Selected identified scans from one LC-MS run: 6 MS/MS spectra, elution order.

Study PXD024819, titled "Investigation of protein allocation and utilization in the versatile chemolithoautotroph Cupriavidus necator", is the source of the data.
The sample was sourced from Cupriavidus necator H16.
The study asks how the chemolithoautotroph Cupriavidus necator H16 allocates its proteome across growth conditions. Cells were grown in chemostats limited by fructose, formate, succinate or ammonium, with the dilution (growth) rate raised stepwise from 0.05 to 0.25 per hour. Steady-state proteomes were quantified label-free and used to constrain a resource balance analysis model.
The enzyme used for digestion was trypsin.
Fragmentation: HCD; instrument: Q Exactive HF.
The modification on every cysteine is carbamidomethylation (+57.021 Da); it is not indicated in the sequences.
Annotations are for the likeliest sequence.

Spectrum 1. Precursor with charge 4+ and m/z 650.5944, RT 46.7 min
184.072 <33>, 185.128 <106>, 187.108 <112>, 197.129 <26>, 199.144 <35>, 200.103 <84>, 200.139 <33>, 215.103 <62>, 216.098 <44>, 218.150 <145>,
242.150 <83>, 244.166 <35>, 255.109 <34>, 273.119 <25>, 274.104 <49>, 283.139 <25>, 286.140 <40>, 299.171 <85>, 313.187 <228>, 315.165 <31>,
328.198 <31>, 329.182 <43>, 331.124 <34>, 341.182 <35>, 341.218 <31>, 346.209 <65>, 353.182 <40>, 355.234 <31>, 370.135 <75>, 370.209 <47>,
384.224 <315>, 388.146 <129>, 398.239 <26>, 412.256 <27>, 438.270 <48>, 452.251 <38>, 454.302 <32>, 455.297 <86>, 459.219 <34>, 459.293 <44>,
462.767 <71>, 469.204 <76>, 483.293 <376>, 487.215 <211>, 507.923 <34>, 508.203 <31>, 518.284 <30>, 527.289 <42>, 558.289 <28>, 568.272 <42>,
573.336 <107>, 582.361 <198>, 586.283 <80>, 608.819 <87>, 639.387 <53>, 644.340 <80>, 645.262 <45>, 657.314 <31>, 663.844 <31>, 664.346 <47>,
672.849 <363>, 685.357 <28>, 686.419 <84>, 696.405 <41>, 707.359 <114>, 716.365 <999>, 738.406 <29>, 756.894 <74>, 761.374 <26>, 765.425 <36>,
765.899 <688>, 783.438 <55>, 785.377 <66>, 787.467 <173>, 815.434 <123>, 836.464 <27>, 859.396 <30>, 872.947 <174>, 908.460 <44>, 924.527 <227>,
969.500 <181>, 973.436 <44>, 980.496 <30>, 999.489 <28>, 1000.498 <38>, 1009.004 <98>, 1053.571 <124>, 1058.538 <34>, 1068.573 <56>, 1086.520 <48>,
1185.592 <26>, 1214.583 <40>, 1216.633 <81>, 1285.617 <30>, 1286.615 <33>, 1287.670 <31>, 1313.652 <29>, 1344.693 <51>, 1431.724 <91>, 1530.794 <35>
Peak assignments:
218.150,y2 +AK
346.209,y3 +Q
459.293,y4 +L
573.336,y5 +N
686.419,y6 +I
787.467,y7 +T
924.527,y8 +H
462.767,y8++
1053.571,y9 +E
527.289,y9++
1216.633,y10 +Y
608.819,y10++
1287.670,y11 +A
644.340,y11++
1344.693,y12 +G
672.849,y12++
1431.724,y13 +S
716.365,y13++
1530.794,y14 +V
765.899,y14++
815.434,y15++ +V
872.947,y16++ +D
908.460,y17++ +A
980.496,y19++ +GS
1009.004,y20++ +G
1058.538,y21++ +V
185.128,b2 +AL
313.187,b3 +Q
384.224,b4 +A
483.293,b5 +V
582.361,b6 +V
639.387,b7 +G
696.405,b8 +G
783.438,b9 +S
969.500,b11 +AD
1068.573,b12 +V
200.139,y2-H2O
328.198,y3-H2O
329.182,y3-NH3
518.284,y9-H2O++
663.844,y12-H2O++
707.359,y13-H2O++
756.894,y14-H2O++
1000.498,y20-NH3++
765.425,b9-H2O
836.464,b10-H2O
455.297,a5
187.108,VS internal
199.144,VV internal
200.103,QA internal
215.103,DV internal
216.098,GSA internal
242.150,LQ internal
273.119,GGSA internal
274.104,SAD internal
286.140,ADV internal
299.171,QAV internal
315.165,VSGA internal
331.124,GSAD internal
341.218,INL internal
398.239,QAVV internal
412.256,LQAV internal
664.346,y12-H2O++ isotope
ID: ALQAVVGGSADVVSGAYEHTINLQAK as its M+1 isotope
ID confidence: 99%
PTMs: none; Species: Cupriavidus necator; Neutral mass: 2598.348 Da (M+1 peak); Order not fixed by the main ion series: A1-L2, A25-K26

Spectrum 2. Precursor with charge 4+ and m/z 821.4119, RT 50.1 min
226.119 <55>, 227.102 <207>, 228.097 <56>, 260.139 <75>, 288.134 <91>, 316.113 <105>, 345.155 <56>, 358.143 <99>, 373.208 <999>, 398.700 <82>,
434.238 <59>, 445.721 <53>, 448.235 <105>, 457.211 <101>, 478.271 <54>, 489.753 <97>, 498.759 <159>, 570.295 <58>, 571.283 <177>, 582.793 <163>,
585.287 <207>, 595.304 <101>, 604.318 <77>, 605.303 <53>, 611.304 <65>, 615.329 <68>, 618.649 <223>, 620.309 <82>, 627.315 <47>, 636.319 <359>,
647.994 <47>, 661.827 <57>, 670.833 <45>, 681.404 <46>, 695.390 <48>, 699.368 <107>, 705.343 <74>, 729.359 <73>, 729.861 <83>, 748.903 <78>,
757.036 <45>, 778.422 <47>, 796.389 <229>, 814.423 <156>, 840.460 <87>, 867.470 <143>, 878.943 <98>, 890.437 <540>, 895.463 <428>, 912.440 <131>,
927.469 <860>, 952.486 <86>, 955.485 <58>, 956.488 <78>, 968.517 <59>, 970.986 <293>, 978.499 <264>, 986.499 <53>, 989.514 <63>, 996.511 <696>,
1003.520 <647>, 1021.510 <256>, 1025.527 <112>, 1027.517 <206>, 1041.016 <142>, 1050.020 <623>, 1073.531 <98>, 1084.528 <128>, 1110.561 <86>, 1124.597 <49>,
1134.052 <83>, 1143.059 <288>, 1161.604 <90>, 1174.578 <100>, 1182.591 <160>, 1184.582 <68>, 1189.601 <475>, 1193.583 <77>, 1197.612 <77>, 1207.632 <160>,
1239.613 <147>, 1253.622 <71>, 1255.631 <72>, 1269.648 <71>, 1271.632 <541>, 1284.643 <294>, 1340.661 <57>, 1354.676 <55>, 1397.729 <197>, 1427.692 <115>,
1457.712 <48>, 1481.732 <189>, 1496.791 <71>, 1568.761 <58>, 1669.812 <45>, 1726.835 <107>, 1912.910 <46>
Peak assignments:
373.208,y3 +PEK
585.287,y5 +PD
840.460,y7 +RV
955.485,y8 +D
1084.528,y9 +E
1197.612,y10 +I
1284.643,y11 +S
1397.729,y12 +I
699.368,y12++
1496.791,y13 +V
748.903,y13++
814.423,y14++ +M
878.943,y15++ +E
927.469,y16++ +P
618.649,y16+++
970.986,y17++ +S
1021.510,y18++ +T
1050.020,y19++ +G
1143.059,y20++ +W
1193.583,y21++ +T
1027.517,y27+++
316.113,b3 +AED
571.283,b5 +VR
796.389,b7 +PQ
398.700,b7++
895.463,b8 +V
448.235,b8++
996.511,b9 +T
498.759,b9++
1182.591,b10 +W
1239.613,b11 +G
620.309,b11++
1340.661,b12 +T
670.833,b12++
1427.692,b13 +S
1041.016,y19-H2O++
1134.052,y20-H2O++
1184.582,y21-H2O++
978.499,b9-H2O
489.753,b9-H2O++
582.793,b10-H2O++
611.304,b11-H2O++
661.827,b12-H2O++
705.343,b13-H2O++
867.470,a8
968.517,a9
226.119,PQ internal
227.102,PE internal
260.139,TW-CO internal
288.134,TW internal
345.155,TWG internal
358.143,PEM internal
457.211,PEMV internal
570.295,PEMVI internal
956.488,y8 isotope
ID: AEDVRPQVTWGTSPEMVISIEDRVPDPEK as its M+2 isotope
ID confidence: 99%
PTMs: none; Species: Cupriavidus necator; Neutral mass: 3281.618 Da (M+2 peak); Order not fixed by the main ion series: A1-E2, V4-R5, P6-Q7, R23-V24, P25-D26, P27-K29

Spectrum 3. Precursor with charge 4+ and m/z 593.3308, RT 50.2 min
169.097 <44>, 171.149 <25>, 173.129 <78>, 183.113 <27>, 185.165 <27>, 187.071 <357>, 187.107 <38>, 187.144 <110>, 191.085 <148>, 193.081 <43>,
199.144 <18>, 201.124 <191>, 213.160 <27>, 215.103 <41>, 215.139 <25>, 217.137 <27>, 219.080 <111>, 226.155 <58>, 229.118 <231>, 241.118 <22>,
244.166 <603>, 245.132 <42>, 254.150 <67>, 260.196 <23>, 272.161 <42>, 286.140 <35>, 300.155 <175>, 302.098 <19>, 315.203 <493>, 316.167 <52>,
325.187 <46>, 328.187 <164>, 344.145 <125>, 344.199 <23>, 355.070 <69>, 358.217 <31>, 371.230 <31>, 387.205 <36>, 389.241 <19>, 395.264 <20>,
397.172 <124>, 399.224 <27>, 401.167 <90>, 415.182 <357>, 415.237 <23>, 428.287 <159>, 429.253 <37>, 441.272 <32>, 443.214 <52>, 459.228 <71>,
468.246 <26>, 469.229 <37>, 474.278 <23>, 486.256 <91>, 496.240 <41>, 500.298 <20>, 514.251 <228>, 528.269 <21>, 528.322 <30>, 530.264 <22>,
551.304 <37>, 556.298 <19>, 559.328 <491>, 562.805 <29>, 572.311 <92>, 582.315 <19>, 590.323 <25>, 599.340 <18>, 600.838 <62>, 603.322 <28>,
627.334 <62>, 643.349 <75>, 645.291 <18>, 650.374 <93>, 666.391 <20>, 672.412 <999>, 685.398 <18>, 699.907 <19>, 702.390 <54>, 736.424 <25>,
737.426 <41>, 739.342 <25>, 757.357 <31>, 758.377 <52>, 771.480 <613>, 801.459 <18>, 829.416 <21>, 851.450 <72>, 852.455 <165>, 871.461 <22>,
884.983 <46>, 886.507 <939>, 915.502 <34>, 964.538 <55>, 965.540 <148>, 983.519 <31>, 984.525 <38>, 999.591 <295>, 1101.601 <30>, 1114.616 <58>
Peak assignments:
474.278,y4
603.322,y5 +E
702.390,y6 +V
801.459,y7 +V
915.502,y8 +N
1101.601,y10 +SV
551.304,y10++
600.838,y11++ +V
650.374,y12++ +V
699.907,y13++ +V
884.983,y17++
590.323,y17+++
215.139,b2 +TI
187.144,a2
ID: TIPAFAPGDTVVVSVNVVEGNRK as its M+1 isotope
ID confidence: 90%
PTMs: none; Species: Cupriavidus necator; Neutral mass: 2369.294 Da (M+1 peak); Order not fixed by the main ion series: T1-I2, P3-A6, P7-T10, S14-V15, G20-K23

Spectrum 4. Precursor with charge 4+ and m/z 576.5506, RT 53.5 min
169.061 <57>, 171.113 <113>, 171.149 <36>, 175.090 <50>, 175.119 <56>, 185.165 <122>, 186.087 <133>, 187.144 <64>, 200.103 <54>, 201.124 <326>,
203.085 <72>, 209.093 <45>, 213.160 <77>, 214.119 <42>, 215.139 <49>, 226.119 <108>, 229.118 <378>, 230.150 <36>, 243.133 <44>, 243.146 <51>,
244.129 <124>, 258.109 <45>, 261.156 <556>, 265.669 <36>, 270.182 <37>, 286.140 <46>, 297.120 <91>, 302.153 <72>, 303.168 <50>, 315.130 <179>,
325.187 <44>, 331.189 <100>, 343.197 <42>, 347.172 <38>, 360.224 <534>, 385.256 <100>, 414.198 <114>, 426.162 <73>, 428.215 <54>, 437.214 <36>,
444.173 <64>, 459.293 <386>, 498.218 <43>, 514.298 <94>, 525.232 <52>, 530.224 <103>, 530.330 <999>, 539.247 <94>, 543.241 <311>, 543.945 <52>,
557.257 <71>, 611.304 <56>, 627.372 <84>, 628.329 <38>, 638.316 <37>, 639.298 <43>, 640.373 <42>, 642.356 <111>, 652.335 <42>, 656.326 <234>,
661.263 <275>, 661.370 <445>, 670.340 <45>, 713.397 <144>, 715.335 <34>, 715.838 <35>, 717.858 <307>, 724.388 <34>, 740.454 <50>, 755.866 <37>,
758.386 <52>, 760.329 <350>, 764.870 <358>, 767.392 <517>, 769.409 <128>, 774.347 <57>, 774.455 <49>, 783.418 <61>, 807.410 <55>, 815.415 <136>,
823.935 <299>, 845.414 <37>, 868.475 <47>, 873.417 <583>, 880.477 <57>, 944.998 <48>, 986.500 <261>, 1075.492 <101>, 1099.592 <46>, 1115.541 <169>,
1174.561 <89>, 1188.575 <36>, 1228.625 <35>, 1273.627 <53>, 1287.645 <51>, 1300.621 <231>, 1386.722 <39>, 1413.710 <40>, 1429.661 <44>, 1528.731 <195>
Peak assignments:
261.156,y2 +NK
360.224,y3 +V
459.293,y4 +V
230.150,y4++
530.330,y5 +A
265.669,y5++
661.370,y6 +M
331.189,y6++
774.455,y7 +I
652.335,y11++
717.858,y12++ +M
767.392,y13++ +V
823.935,y14++ +L
880.477,y15++ +L
944.998,y16++ +E
229.118,b2 +VE
286.140,b3 +G
414.198,b4 +Q
543.241,b5 +E
656.326,b6 +L
769.409,b7 +L
868.475,b8 +V
1413.710,b12
1528.731,b13 +D
764.870,b13++
243.146,y2-H2O
244.129,y2-NH3
343.197,y3-NH3
758.386,y13-H2O++
815.415,y14-NH3++
525.232,b5-H2O
638.316,b6-H2O
639.298,b6-NH3
755.866,b13-H2O++
201.124,a2
628.329,a6
171.113,AV internal
175.090,MA-CO internal
185.165,LV-CO internal
186.087,GQ internal
203.085,MA internal
213.160,LV internal
214.119,VN internal
215.139,EL-CO internal
243.133,EL internal
258.109,QE internal
270.182,AVV internal
297.120,EGQ-H2O internal
302.153,MAV internal
315.130,EGQ internal
428.215,GQEL internal
444.173,EGQE internal
530.224,REED internal
ID: VEGQELLVMREEDIMAVVNK as its M+1 isotope
ID confidence: 99%
PTMs: none; Species: Cupriavidus necator; Neutral mass: 2302.173 Da (M+1 peak); Order not fixed by the main ion series: V1-E2, R10-E12, N19-K20

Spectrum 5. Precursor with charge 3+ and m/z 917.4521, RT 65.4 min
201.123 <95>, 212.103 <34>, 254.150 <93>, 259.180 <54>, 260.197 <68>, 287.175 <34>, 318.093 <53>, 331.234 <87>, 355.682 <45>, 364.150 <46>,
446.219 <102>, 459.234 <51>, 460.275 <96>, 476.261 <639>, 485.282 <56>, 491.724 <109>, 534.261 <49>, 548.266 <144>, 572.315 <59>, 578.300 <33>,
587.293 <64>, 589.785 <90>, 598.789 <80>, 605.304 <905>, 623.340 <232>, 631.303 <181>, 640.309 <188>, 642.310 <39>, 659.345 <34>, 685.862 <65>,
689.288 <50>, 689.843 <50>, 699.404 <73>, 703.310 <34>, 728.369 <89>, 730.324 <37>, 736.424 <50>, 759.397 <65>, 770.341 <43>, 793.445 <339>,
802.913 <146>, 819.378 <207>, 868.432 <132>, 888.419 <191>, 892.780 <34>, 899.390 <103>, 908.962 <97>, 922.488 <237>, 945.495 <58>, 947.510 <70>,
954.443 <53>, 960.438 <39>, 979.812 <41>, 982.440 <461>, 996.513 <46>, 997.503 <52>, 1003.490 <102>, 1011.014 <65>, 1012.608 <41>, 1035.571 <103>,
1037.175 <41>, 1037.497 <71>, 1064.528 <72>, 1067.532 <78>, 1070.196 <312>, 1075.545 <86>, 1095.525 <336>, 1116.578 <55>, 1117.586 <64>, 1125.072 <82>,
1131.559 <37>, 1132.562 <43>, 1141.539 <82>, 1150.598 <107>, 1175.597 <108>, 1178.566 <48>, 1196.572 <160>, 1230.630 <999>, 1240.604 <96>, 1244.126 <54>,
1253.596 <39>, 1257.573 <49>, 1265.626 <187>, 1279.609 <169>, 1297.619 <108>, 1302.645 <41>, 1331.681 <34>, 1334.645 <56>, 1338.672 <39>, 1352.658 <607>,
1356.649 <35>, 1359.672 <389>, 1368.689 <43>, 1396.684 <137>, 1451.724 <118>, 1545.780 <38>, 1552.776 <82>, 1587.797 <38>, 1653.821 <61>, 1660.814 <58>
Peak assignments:
260.197,y2 +LK
331.234,y3 +A
460.275,y4 +E
623.340,y5 +Y
736.424,y6 +I
793.445,y7 +G
922.488,y8 +E
1035.571,y9 +L
1150.598,y10 +D
1265.626,y11 +D
1352.658,y12 +S
1451.724,y13 +V
1552.776,y14 +T
1653.821,y15 +T
485.282,b4
572.315,b5 +S
659.345,b6 +S
819.378,b7 +C
982.440,b8 +Y
491.724,b8++
1095.525,b9 +L
548.266,b9++
1196.572,b10 +T
598.789,b10++
1297.619,b11 +T
1396.684,b12 +V
1334.645,y12-H2O
1178.566,b10-H2O
589.785,b10-H2O++
1279.609,b11-H2O
640.309,b11-H2O++
689.843,b12-H2O++
954.443,a8
1067.532,a9
1368.689,a12
201.123,LS internal
318.093,SDD internal
364.150,YEA internal
ID: RSQLSSCYLTTVSDDLEGIYEALK as its M+2 isotope
ID confidence: 99%
PTMs: only the fixed ones; Species: Cupriavidus necator; Neutral mass: 2749.334 Da (M+2 peak); Order not fixed by the main ion series: R1-L4, L23-K24

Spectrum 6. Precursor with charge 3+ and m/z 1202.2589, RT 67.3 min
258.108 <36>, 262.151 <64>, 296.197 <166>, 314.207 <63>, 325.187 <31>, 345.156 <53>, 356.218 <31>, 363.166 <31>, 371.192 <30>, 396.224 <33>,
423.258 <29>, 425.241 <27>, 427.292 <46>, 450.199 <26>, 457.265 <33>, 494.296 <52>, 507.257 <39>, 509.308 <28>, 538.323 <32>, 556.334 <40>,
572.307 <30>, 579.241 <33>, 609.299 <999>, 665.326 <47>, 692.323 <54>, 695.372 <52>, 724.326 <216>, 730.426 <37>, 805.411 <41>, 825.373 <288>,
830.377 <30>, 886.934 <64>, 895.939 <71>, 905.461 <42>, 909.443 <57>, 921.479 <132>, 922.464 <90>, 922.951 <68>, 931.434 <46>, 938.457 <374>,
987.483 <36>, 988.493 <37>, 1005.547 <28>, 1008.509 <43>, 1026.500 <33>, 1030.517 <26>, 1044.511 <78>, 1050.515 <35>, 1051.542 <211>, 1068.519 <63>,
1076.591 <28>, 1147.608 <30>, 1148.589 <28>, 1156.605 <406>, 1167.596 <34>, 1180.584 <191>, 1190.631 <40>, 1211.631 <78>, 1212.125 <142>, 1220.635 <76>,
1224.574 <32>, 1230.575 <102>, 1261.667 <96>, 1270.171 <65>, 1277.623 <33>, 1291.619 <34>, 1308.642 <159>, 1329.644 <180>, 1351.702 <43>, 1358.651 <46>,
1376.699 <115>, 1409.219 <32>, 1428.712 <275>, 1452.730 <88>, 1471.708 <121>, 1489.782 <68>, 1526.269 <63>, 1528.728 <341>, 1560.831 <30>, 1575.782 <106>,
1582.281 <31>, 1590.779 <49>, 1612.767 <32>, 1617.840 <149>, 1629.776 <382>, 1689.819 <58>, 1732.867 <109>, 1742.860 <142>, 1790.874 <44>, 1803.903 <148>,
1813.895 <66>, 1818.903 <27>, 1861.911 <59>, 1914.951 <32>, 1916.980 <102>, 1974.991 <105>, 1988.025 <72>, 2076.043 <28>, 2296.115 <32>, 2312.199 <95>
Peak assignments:
262.151,y2 +SR
609.299,y5 +PSY
724.326,y6 +D
825.373,y7 +T
938.457,y8 +L
1051.542,y9 +I
1180.584,y10 +E
1308.642,y11 +Q
1471.708,y12 +Y
1528.728,y13 +G
1629.776,y14 +T
1742.860,y15 +I
1813.895,y16 +A
1914.951,y17 +T
830.377,b9
931.434,b10 +T
1044.511,b11 +I
1230.575,b13 +GE
1329.644,b14 +V
665.326,b14++
1428.712,b15 +V
1575.782,b16 +F
1689.819,b17 +N
1790.874,b18 +T
895.939,b18++
1861.911,b19 +A
1974.991,b20 +I
2076.043,b21 +T
2296.115,b23 +GY
1291.619,y11-NH3
1026.500,b11-H2O
886.934,b18-H2O++
922.951,b19-NH3++
258.108,QE internal
345.156,FNT-H2O internal
356.218,EIL internal
363.166,FNT internal
371.192,QEI internal
450.199,TGYQ internal
457.265,EILT internal
ID: GYSIGASGHTIGEVVFNTAITGYQEILTDPSYSR as its M+1 isotope
ID confidence: 99%
PTMs: none; Species: Cupriavidus necator; Neutral mass: 3603.755 Da (M+1 peak); Order not fixed by the main ion series: G1-H9, G12-E13, P30-Y32, S33-R34